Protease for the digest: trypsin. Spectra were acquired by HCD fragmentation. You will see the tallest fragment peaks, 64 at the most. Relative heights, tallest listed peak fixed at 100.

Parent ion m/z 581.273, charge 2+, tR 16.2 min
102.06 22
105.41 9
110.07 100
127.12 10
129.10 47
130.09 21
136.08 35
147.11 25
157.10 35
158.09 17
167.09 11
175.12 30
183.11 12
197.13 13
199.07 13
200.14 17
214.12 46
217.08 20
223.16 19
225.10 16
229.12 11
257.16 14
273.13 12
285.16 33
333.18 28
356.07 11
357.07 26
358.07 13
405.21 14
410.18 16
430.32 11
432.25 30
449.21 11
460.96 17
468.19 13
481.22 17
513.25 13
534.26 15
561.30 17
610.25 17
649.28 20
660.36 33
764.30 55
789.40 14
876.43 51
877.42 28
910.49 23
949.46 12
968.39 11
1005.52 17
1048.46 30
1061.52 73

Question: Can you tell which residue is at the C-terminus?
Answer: It is arginine (R).

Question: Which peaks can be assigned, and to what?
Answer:
imm. E	102.06
y1-NH3	158.09
y1	175.12
a3	257.16
b3	285.16
y3	405.21
y4	534.26
y5	649.28
y6	764.30
y9	1048.46

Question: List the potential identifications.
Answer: LGNIDDETER - 99%

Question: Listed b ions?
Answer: b3.

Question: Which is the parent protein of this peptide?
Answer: ATP-dependent DNA helicase PIF1 (PIF1, P07271), residues 433 to 442.

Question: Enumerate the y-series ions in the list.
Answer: y1, y3, y4, y5, y6 and y9.

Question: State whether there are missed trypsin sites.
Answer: No.